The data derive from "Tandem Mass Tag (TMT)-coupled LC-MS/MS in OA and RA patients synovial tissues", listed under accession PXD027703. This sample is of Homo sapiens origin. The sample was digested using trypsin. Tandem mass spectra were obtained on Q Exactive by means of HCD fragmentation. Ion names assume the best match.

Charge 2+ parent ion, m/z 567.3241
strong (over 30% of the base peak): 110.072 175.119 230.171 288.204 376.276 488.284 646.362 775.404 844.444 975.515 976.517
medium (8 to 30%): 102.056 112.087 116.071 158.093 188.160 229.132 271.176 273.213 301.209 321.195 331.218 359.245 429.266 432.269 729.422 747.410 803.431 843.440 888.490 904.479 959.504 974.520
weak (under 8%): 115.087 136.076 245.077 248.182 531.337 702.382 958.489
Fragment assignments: {"175.119": "y1", "359.245": "y3", "488.284": "y4", "702.382": "y6", "803.431": "y7", "331.218": "b1", "432.269": "b2", "531.337": "b3", "646.362": "b4", "775.404": "b5", "888.490": "b6", "158.093": "y1-NH3", "229.132": "y2-NH3", "747.410": "a5", "102.056": "immonium E", "112.087": "immonium R-NH3", "230.171": "intact tag"}
Leading candidate: (tmt)-TTVDELAR
Confidence: 99%
Other candidates: nothing close
Mods: a TMT 6/10/11-plex tag on the N-terminus | Chemical formula: C45[13C]4H85N12[15N]O17 | Theoretical neutral mass: 1132.6291 Da | Intensity explained: 51% | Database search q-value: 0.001 | Stretches of unproven order: none